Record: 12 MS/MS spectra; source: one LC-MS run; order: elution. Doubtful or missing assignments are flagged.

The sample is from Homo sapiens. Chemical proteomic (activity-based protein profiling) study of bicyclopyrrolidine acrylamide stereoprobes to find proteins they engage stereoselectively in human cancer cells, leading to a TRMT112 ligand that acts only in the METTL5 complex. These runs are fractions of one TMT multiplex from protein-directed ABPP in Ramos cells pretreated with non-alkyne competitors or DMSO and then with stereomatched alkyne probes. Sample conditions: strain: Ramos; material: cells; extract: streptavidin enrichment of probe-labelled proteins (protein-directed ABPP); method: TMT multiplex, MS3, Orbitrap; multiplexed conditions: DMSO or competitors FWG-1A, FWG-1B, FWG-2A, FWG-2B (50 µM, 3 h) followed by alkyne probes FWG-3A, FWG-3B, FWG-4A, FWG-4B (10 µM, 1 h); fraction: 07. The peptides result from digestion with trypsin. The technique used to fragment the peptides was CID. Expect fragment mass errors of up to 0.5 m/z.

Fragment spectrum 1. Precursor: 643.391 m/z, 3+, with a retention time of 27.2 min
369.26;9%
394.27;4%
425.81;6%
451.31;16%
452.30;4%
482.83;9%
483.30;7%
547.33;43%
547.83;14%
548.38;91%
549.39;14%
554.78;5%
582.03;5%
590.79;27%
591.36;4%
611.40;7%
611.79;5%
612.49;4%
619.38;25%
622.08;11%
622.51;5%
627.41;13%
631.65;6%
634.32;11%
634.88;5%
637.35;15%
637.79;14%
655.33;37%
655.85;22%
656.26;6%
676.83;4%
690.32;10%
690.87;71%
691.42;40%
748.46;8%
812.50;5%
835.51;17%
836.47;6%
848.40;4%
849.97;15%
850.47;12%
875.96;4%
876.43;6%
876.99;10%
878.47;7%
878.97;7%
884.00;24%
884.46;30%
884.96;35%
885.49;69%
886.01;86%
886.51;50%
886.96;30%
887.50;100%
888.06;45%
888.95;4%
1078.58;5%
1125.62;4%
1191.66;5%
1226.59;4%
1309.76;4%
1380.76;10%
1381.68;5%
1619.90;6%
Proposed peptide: [TMTpro]-K[TMTpro]LNESQ[Deamidated]APK[TMTpro] (confident, 98%)
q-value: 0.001
Protein's organism: Staphylococcus aureus
Precursor neutral mass: 1927.151 Da
Matched peaks:
451.31 y1
548.38 y2
619.38 y3
748.46 y4
835.51 y5
1078.58 y7
1191.66 y8
369.26 b1++
850.47 b2
425.81 b2++
547.33 b4++
590.79 b5++
1309.76 b6
655.33 b6++
1380.76 b7
690.87 b7++
582.03 b5-H2O++
482.83 y6++ or b3++
637.35 parent-H2O+++
452.30 y1 M+1
549.39 y2 M+1
836.47 y5 M+1
1381.68 b7 M+1

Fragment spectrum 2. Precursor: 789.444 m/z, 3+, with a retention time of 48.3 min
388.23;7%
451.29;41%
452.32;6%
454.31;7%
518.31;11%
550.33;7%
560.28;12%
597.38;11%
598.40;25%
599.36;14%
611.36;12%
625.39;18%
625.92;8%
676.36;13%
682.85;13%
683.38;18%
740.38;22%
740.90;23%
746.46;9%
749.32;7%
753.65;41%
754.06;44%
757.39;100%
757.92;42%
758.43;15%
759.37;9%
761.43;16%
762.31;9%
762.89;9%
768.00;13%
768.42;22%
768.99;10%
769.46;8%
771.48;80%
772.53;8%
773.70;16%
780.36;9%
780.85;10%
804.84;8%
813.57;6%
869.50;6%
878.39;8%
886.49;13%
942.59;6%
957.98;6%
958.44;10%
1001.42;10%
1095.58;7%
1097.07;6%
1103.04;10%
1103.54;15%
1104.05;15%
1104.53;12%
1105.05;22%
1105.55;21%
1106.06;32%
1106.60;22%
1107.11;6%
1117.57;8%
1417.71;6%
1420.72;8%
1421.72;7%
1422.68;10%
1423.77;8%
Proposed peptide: [TMTpro]-K[TMTpro]AVQVDDDQFC[Carbamidomethyl]K[TMTpro] selected as M+1 (fairly confident, 90%)
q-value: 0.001
Protein's organism: Homo sapiens
Precursor neutral mass: 2365.310 Da (M+1 peak)
Matched peaks:
451.29 y1
611.36 y2
886.49 y4
1001.42 y5
454.31 b3++
518.31 b4++
625.39 b6++
683.38 b7++
740.90 b8++
804.84 b9++
878.39 b10++
958.44 b11++
1117.57 b5-NH3
452.32 y1 M+1

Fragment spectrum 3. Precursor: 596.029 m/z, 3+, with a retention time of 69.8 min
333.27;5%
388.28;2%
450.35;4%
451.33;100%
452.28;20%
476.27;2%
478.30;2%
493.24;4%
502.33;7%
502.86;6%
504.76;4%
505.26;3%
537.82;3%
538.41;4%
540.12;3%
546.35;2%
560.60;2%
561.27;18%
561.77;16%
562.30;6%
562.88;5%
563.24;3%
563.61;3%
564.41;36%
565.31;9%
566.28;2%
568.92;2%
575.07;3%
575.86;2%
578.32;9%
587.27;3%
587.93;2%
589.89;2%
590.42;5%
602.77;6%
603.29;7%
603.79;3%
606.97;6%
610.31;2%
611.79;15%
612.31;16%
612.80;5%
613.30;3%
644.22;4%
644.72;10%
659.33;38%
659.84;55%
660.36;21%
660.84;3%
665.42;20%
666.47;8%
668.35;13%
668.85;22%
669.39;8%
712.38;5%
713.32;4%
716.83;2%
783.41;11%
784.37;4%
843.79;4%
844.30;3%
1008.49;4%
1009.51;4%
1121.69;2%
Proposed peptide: REDLVVAPAGITLK[TMTpro] (confident, 99%)
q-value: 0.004
Protein's organism: Homo sapiens
Precursor neutral mass: 1785.065 Da
Matched peaks:
451.33 y1
564.41 y2
665.42 y3
502.33 y7++
537.82 y8++
712.38 b6
783.41 b7
1008.49 b10
504.76 b10++
1121.69 b11
561.27 b11++
612.31 b12++
668.85 b13++
546.35 y2-H2O
578.32 y9-H2O++
659.33 b13-H2O++
452.28 y1 M+1
565.31 y2 M+1
666.47 y3 M+1
784.37 b7 M+1

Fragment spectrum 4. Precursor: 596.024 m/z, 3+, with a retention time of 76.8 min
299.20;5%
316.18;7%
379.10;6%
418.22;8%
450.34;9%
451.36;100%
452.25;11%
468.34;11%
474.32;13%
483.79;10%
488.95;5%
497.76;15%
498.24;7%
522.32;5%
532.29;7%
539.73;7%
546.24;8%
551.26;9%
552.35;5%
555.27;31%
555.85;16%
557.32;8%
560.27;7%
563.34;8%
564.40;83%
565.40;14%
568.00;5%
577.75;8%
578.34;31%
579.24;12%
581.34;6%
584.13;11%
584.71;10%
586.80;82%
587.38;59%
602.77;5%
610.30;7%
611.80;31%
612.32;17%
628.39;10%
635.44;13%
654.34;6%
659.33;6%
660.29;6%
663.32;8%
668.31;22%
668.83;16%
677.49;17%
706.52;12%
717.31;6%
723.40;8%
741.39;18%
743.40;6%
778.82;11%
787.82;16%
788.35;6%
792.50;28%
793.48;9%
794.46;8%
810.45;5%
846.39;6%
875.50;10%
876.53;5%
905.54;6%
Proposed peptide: DK[TMTpro]DFAIDIIK[TMTpro] (confident, 98%)
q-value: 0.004
Protein's organism: Homo sapiens
Precursor neutral mass: 1785.050 Da
Matched peaks:
451.36 y1
564.40 y2
677.49 y3
792.50 y4
905.54 y5
663.32 b3
810.45 b4
497.76 b6++
555.27 b7++
611.80 b8++
668.31 b9++
635.44 a3
452.25 y1 M+1
565.40 y2 M+1
793.48 y4 M+1

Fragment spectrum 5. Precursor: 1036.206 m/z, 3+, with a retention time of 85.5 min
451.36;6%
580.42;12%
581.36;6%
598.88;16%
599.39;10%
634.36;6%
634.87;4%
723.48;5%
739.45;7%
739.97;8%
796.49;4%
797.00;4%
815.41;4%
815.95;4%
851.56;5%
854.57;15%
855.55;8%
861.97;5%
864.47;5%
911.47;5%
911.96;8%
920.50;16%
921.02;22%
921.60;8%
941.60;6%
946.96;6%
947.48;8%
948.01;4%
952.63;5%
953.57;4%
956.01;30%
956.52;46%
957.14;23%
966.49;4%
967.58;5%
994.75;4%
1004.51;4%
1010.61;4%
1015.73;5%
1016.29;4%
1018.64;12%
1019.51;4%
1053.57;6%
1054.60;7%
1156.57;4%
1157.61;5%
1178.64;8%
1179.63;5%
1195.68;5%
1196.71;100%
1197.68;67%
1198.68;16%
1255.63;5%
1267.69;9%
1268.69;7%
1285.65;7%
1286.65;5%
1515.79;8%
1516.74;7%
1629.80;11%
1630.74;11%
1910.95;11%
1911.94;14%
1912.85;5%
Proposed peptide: [TMTpro]-YLSSVSSQETQ[Deamidated]GGPLAPM[Oxidation]TGTIEK[TMTpro] (leaning, 70%) / [TMTpro]-YLSSVSSQ[Deamidated]ETQGGPLAPM[Oxidation]TGTIEK[TMTpro] (doubtful, 25%)
Localization is not certain.
Protein's organism: Homo sapiens
Precursor neutral mass: 3105.596 Da
Matched peaks for the first candidate:
451.36 y1
580.42 y2
851.56 y5
952.63 y6
1196.71 y8
598.88 y8++
1267.69 y9
634.36 y9++
739.45 y11++
796.49 y13++
854.57 b5
941.60 b6
1156.57 b8
1285.65 b9
1515.79 b11
1629.80 b13
815.41 b13++
920.50 b15++
1910.95 b16
956.01 b16++
1004.51 b17++
1178.64 y8-H2O
1010.61 b7-H2O
855.55 b5 M+1
1197.68 y8 M+1
1286.65 b9 M+1
1516.74 b11 M+1
1630.74 b13 M+1
1911.94 b16 M+1

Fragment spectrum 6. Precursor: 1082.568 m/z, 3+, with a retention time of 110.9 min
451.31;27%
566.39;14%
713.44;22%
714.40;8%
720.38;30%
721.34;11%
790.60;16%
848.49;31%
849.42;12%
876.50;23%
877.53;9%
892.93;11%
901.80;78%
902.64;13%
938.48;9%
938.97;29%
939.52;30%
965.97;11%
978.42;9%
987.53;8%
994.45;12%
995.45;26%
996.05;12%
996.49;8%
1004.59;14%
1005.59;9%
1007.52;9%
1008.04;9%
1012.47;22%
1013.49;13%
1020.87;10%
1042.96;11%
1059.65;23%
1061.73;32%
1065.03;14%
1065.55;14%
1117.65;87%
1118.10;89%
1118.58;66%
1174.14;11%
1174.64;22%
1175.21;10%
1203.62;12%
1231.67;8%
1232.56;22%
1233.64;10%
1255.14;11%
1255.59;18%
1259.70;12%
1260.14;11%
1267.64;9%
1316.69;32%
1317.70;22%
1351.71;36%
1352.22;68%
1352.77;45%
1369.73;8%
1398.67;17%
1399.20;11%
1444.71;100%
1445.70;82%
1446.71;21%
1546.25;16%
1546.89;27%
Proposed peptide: SVNDQPSGNLPFLK[TMTpro]PDDIQYFDK[TMTpro] (confident, 99%)
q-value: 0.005
Protein's organism: Homo sapiens
Precursor neutral mass: 3244.682 Da
Matched peaks:
451.31 y1
566.39 y2
713.44 y3
876.50 y4
1004.59 y5
1117.65 y6
1232.56 y7
1444.71 y9
996.05 y11++
1118.10 y13++
1174.64 y14++
1231.67 y15++
1259.70 y16++
1352.22 y18++
1020.87 y21+++
1012.47 b10
1369.73 b13
1007.52 b16++
1065.03 b17++
1267.64 b20++
1398.67 b22++
987.53 y5-NH3
994.45 b10-H2O
901.80 b14++ or y18+++
714.40 y3 M+1
877.53 y4 M+1
1005.59 y5 M+1
1013.49 b10 M+1
1233.64 y7 M+1
1445.70 y9 M+1

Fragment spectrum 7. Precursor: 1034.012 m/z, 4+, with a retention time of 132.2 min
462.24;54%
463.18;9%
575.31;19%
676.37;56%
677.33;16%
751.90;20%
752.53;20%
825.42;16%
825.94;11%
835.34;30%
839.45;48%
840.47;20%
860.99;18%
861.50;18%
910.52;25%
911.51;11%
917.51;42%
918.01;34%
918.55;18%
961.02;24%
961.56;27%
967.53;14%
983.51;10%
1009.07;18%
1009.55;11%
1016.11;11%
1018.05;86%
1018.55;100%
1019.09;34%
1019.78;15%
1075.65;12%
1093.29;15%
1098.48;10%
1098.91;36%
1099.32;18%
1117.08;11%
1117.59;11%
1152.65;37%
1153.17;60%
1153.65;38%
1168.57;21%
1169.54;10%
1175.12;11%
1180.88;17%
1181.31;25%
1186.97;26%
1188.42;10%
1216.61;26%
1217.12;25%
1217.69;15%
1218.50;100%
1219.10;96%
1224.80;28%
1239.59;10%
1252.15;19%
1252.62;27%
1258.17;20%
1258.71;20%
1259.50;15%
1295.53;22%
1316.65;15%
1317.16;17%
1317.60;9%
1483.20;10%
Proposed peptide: [TMTpro]-AM[Oxidation]ASINERPVIFALSNPTAQAEC[Carbamidomethyl]TAEEAYTLTEGR selected as M+1 (confident, 98%)
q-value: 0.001
Protein's organism: Homo sapiens
Precursor neutral mass: 4132.019 Da (M+1 peak)
Matched peaks:
462.24 y4
575.31 y5
676.37 y6
839.45 y7
910.52 y8
1168.57 y10
1239.59 y11
1075.65 y29+++
751.90 b11++
825.42 b12++
860.99 b13++
917.51 b14++
961.02 b15++
1018.05 b16++
1117.59 b18++
1152.65 b19++
1216.61 b20++
1252.15 b21++
1317.16 b22++
1483.20 b25++
463.18 y4 M+1
677.33 y6 M+1
840.47 y7 M+1
911.51 y8 M+1
1169.54 y10 M+1

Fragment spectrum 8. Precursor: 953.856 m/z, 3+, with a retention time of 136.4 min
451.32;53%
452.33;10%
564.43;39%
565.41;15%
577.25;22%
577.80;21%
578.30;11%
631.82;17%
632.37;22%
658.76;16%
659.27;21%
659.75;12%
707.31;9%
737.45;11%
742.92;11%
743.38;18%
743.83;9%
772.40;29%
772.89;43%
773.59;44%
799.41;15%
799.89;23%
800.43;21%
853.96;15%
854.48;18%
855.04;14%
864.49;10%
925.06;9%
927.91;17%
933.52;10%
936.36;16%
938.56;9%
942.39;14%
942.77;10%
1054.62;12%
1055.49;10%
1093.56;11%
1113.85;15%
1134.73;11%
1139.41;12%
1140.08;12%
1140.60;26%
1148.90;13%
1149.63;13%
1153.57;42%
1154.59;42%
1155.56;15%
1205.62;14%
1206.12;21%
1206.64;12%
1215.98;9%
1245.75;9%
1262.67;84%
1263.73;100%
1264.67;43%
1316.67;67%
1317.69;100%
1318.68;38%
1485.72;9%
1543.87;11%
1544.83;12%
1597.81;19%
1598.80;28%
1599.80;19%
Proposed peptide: [TMTpro]-LSSAFDEVYPALPSDVQTAIK[TMTpro] (fairly confident, 90%)
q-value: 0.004
Protein's organism: Homo sapiens
Precursor neutral mass: 2858.546 Da
Matched peaks:
451.32 y1
564.43 y2
864.49 y5
1262.67 y9
631.82 y9++
1543.87 y12
772.89 y12++
854.48 y13++
1134.73 y18++
1054.62 b7
1153.57 b8
1316.67 b9
707.31 b10++
743.38 b11++
1597.81 b12
799.89 b12++
1148.90 b19++
1205.62 b20++
452.33 y1 M+1
565.41 y2 M+1
1055.49 b7 M+1
1544.83 y12 M+1

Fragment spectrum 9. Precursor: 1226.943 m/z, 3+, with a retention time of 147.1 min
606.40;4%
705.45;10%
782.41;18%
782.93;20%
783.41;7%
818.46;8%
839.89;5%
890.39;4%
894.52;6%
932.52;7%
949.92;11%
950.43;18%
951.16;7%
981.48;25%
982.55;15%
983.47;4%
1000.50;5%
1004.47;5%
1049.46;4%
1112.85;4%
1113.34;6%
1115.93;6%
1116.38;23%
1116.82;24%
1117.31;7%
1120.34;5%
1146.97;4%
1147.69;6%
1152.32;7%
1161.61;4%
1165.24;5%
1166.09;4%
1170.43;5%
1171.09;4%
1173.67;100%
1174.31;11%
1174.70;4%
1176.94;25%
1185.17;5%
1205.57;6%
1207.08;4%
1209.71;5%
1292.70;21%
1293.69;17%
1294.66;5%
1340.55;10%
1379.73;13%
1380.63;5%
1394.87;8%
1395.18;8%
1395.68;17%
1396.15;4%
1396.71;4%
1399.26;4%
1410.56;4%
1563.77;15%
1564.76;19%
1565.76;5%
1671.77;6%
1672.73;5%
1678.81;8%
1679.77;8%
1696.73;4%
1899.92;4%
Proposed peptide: [TMTpro]-TSLVLNSDTC[Carbamidomethyl]FENLTDPSSPTISSYENLLR selected as M+1 (fairly confident, 90%)
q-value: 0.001
Protein's organism: Homo sapiens
Precursor neutral mass: 3677.807 Da (M+1 peak)
Matched peaks:
894.52 y7
981.48 y8
1292.70 y11
1379.73 y12
1563.77 y14
782.41 y14++
1678.81 y15
839.89 y15++
890.39 y16++
606.40 b3
705.45 b4
818.46 b5
932.52 b6
1395.68 b10
1671.77 b12
950.43 b14++
1000.50 b15++
1340.55 b22-H2O++ or b22-NH3++
982.55 y8 M+1
1293.69 y11 M+1
1380.63 y12 M+1
1672.73 b12 M+1
1679.77 y15 M+1

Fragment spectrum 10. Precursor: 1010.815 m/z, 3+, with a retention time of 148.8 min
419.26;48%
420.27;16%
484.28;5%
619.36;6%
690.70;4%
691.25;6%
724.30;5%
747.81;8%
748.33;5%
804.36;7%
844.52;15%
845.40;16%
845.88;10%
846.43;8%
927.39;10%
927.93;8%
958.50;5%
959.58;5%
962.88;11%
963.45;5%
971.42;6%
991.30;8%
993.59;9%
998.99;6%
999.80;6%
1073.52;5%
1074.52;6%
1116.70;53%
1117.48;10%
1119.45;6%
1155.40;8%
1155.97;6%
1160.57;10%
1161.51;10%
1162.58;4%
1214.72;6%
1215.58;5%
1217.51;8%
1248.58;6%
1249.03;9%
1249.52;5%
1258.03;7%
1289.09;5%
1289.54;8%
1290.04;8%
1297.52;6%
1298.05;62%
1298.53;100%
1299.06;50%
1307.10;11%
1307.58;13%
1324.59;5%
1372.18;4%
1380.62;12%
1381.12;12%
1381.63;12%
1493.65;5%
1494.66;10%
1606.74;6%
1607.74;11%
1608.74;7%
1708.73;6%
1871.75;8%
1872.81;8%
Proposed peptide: [TMTpro]-SFDEN[Deamidated]GFDYLLTYSDNPQTVFPR (leaning, 80%) / something else (doubtful, 20%)
Precursor neutral mass: 3029.423 Da
Matched peaks:
419.26 y3
619.36 y5
844.52 y7
958.50 y8
1073.52 y9
1160.57 y10
1217.51 b8
1380.62 b9
1493.65 b10
1606.74 b11
1307.10 b20++
845.40 b12-H2O++
1298.05 b20-H2O++
1074.52 a7
420.27 y3 M+1

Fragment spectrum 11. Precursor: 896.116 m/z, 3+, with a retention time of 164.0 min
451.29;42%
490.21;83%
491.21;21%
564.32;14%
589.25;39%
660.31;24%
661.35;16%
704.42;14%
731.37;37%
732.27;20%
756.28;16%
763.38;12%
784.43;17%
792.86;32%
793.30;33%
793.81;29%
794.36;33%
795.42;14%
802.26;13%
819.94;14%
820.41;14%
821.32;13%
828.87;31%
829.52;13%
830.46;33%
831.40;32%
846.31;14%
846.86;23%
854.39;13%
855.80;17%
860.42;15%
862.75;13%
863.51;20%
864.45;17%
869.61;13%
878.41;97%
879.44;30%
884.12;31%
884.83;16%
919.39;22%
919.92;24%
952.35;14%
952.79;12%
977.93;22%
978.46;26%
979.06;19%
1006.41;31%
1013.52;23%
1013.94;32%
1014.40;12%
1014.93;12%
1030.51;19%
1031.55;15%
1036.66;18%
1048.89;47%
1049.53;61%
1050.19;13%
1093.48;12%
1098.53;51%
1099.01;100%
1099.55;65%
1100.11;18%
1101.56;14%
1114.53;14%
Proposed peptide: [TMTpro]-SAAEMVLSDDNFASIVAAVEEGR selected as M+1 (fairly confident, 90%)
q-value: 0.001
Protein's organism: Homo sapiens
Precursor neutral mass: 2685.326 Da (M+1 peak)
Matched peaks:
490.21 y4
589.25 y5
660.31 y6
731.37 y7
830.46 y8
1030.51 y10
1101.56 y11
1006.41 b7
1093.48 b8
793.30 b12++
828.87 b13++
977.93 b16++
1013.94 b17++
1048.89 b18++
1099.01 b19++
491.21 y4 M+1
732.27 y7 M+1
1031.55 y10 M+1

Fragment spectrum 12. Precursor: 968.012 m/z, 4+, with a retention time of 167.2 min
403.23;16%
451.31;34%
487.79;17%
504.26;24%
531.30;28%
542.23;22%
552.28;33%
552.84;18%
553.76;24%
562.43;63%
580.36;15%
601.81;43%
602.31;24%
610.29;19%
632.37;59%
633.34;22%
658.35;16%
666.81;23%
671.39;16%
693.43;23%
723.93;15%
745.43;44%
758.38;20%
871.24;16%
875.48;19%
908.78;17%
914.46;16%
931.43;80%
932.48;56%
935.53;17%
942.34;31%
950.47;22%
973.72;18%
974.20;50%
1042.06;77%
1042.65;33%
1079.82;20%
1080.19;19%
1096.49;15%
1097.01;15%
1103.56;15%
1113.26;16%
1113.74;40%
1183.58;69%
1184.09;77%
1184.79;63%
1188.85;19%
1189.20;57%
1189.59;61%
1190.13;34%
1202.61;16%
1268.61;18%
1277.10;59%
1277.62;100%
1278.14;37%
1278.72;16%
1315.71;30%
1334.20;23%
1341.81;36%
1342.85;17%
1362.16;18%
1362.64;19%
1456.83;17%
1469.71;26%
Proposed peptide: [TMTpro]-GSIPTDVEVLPTETEIHNEPFLTLWLTQVER selected as M+1 (fairly confident, 90%) / [TMTpro]-GSIPTDVEVLPTETEIHN[Deamidated]EPFLTLWLTQVER (doubtful, 5%)
The extra dalton could be deamidation or an isotope peak.
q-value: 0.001
Protein's organism: Homo sapiens
Precursor neutral mass: 3868.019 Da (M+1 peak)
Matched peaks for the first candidate:
403.23 y3
531.30 y4
632.37 y5
745.43 y6
931.43 y7
942.34 y15++
1113.74 y18++
1277.62 y21++
562.43 b3
875.48 b6
487.79 b7++
1103.56 b8
1202.61 b9
1315.71 b10
1184.09 b19++
1362.64 b22++
1469.71 b24++
914.46 y7-NH3
633.34 y5 M+1
932.48 y7 M+1